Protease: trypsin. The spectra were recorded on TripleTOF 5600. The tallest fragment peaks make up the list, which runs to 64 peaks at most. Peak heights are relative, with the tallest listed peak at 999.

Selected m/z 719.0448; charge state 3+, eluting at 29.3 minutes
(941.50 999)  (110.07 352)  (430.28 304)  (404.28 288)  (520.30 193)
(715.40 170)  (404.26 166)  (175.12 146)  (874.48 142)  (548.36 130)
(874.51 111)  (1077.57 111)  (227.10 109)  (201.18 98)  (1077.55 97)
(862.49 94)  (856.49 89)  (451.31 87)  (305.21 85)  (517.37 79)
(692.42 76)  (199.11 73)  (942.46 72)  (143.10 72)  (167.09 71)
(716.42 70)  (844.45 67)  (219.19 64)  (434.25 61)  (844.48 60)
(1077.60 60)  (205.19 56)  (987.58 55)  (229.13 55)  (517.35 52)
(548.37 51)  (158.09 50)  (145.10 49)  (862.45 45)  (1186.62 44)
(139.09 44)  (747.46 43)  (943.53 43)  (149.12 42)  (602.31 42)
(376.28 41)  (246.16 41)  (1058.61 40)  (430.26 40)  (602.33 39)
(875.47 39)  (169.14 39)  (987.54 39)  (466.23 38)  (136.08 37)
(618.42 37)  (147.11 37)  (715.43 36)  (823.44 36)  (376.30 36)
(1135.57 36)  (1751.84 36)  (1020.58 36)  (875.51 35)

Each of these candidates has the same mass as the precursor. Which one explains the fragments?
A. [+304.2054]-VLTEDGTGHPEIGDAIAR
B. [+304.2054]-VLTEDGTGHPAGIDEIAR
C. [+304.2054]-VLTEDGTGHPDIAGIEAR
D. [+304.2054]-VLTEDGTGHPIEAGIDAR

Answer: A
Number of matched b and y ions: 15 for A, 12 for B, 12 for C and 13 for D.

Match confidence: 0.99
Fragment matches:
- y1, 175.12
- y2, 246.16
- y4, 430.28
- y6, 602.33
- y7, 715.40
- y8, 844.45
- y9, 941.50
- y11, 1135.57
- y17, 1751.84
- b1, 404.28
- b2, 517.37
- b3, 618.42
- b4, 747.46
- b5, 862.49
- b8, 1077.57
- y1-17, 158.09
- y2-17, 229.13
- b5-18, 844.48
- a1, 376.28
- internal PE-28, 199.11
- internal PE, 227.10
- imm(H), 110.07